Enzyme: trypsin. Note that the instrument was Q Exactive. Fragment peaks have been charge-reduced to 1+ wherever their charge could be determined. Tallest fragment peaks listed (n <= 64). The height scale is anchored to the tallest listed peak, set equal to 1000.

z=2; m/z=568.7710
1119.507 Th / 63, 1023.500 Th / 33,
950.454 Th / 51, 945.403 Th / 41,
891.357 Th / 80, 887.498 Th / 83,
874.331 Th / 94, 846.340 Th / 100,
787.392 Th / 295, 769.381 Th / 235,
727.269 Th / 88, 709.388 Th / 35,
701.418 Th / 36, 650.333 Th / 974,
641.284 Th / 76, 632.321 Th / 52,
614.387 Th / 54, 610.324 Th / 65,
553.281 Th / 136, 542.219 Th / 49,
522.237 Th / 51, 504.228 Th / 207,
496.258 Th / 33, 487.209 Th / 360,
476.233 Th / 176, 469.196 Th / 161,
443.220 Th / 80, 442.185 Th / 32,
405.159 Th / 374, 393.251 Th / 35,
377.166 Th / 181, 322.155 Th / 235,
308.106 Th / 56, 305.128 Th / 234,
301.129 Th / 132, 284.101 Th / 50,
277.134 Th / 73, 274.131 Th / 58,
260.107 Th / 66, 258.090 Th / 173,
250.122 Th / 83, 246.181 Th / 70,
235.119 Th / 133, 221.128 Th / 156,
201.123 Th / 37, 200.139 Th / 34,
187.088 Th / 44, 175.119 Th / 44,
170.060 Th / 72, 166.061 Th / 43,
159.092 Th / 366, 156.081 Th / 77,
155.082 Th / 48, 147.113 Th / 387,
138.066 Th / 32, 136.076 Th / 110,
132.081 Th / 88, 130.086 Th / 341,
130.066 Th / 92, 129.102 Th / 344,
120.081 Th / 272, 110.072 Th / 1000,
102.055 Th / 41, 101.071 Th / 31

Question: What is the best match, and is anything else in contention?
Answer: WYHPGCFVK
Match confidence: 0.99
Other candidates: nothing close

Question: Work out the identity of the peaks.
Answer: immonium H (110.072) | y6 (650.333) | y1 (147.113) | int PGCF (405.159) | immonium W (159.092) | b3 (487.209) | y1-H2O (129.102) | y1-NH3 (130.086) | y7 (787.392) | immonium F (120.081) | a2 (322.155) | int PGCFV (504.228) | int PGC (258.090) | b3-H2O (469.196) | y5 (553.281) | int HP (235.119) | int YH (301.129) | immonium Y (136.076) | b7 (891.357) | b5 (641.284) | y2 (246.181) | int GCF (308.106) | y8 (950.454) | int PG (155.082) | y3 (393.251) | y4 (496.258)